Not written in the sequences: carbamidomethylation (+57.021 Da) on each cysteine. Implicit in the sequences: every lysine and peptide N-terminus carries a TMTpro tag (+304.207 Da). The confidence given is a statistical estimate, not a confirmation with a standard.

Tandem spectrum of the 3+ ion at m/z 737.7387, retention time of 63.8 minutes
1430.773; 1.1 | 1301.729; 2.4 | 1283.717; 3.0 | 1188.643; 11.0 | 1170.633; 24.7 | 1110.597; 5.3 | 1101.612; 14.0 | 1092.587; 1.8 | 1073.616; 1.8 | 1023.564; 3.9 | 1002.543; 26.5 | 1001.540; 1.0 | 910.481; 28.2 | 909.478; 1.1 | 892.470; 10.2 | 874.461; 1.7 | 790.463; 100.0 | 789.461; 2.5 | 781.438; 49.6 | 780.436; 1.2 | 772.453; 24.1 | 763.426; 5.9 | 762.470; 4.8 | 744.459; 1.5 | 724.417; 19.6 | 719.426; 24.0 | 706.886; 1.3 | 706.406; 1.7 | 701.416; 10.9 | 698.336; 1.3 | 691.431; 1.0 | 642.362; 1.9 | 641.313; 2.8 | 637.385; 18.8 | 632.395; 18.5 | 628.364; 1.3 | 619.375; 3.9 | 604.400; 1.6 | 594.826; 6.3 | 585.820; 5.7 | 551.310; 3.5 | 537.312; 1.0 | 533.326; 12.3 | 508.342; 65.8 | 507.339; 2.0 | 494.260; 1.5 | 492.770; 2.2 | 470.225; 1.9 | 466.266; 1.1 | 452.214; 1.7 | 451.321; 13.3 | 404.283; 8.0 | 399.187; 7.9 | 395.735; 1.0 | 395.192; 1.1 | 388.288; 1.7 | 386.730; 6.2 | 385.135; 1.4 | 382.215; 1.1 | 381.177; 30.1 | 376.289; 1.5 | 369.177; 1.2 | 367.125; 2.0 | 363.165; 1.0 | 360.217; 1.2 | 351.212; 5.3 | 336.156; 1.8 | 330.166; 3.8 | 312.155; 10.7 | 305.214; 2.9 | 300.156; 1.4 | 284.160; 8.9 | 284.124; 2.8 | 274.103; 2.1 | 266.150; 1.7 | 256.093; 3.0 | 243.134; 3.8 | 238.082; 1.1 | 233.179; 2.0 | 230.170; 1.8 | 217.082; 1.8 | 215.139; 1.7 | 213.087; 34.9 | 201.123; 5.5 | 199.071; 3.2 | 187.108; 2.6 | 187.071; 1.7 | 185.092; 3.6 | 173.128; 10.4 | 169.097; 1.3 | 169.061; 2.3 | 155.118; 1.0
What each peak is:
m/z 169.061: EG-H2O internal
m/z 169.097: AP internal
m/z 173.128: SI-CO internal
m/z 185.092: PD-CO internal
m/z 187.071: EG internal
m/z 187.108: VS internal
m/z 199.071: SE-H2O internal
m/z 201.123: SI internal
m/z 213.087: PD internal
m/z 215.139: IE-CO internal
m/z 217.082: SE internal
m/z 243.134: IE internal
m/z 256.093: EGS-H2O internal
m/z 274.103: EGS internal
m/z 284.124: APD internal
m/z 300.156: IEG internal
m/z 305.214: tag ion
m/z 312.155: PDV internal
m/z 330.166: SIE internal
m/z 376.289: a1
m/z 382.215: y5-H2O++
m/z 399.187: PDVS internal
m/z 404.283: b1
m/z 451.321: y1
m/z 508.342: y2
m/z 533.326: b2
m/z 604.400: a3
m/z 619.375: y3-H2O
m/z 632.395: b3
m/z 637.385: y3
m/z 641.313: PDVSIE internal
m/z 691.431: a4
m/z 701.416: b4-H2O
m/z 706.406: y4-H2O
m/z 719.426: b4
m/z 724.417: y4
m/z 762.470: a5
m/z 763.426: y5-H2O
m/z 772.453: b5-H2O
m/z 781.438: y5
m/z 790.463: b5
m/z 892.470: y6-H2O
m/z 910.481: y6
m/z 1002.543: b7
m/z 1023.564: y7
m/z 1073.616: a8
m/z 1092.587: y8-H2O
m/z 1101.612: b8
m/z 1110.597: y8
m/z 1170.633: b9-H2O
m/z 1188.643: b9
m/z 1283.717: b10-H2O
m/z 1301.729: b10
m/z 1430.773: b11
Plausible peptides:
  VEVSAPDVSIEGSEGK - very strong
Monoisotopic mass: 2210.1927 Da | Error: +0.7 ppm | Intensity explained: 85% | Cleavages seen: 14 of 15 | Protein: AHNAK nucleoprotein (Ahnak, E9Q616) | Location: 784-799 | Precursor neutral mass: 2210.194 Da

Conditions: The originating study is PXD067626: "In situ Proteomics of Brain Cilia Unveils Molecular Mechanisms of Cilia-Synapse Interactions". The sample material stems from Mus musculus. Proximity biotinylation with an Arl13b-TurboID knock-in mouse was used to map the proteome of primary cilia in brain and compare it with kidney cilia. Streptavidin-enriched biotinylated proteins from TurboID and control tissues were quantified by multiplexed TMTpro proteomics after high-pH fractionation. Recorded for this sample: extract: streptavidin-enriched biotinylated proteins; fraction: fraction 3. Cleaved with trypsin. Fragmentation | HCD.